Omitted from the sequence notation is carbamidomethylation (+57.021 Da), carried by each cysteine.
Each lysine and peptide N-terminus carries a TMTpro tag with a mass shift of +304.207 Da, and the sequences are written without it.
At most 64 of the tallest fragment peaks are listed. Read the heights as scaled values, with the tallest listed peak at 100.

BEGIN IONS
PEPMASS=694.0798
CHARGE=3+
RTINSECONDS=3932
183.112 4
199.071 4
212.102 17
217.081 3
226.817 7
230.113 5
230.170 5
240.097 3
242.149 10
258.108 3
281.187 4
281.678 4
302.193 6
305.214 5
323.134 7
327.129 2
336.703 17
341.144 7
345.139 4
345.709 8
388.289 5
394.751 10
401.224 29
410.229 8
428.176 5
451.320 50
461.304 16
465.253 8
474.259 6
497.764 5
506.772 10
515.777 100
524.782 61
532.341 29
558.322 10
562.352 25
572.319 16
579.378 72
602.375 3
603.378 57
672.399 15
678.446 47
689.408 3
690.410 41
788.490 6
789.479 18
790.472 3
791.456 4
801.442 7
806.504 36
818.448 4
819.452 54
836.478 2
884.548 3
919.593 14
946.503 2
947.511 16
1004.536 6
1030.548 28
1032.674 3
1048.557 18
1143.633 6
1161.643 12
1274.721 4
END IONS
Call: GVAASEQTLIQVQK, 0.99
Calculated mass: 2079.2185 Da
Precursor mass error: -0.4 ppm
Backbone bonds with an ion: 12 of 13
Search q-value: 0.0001
Neutral mass: 2079.218 Da
Residues the ladder does not order: G1-V2
Fragment matches:
m/z 199.071: internal SE-18
m/z 212.102: internal QT-18
m/z 217.081: internal SE
m/z 230.113: internal QT
m/z 240.097: internal EQ-18
m/z 242.149: internal IQ
m/z 258.108: internal EQ
m/z 281.678: y2-17^2
m/z 305.214: intact tag
m/z 327.129: internal SEQ-18
m/z 345.139: internal SEQ
m/z 451.320: y1
m/z 461.304: b2
m/z 532.341: b3
m/z 562.352: y2-17
m/z 579.378: y2
m/z 603.378: b4
m/z 672.399: b5-18
m/z 678.446: y3
m/z 690.410: b5
m/z 788.490: y4-18
m/z 789.479: y4-17
m/z 791.456: a6
m/z 801.442: b6-18
m/z 806.504: y4
m/z 819.452: b6
m/z 919.593: y5
m/z 947.511: b7
m/z 1030.548: b8-18
m/z 1032.674: y6
m/z 1048.557: b8
m/z 1143.633: b9-18
m/z 1161.643: b9
m/z 1274.721: b10

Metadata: Proteolytic enzyme: trypsin. These spectra were measured on Orbitrap Fusion Lumos.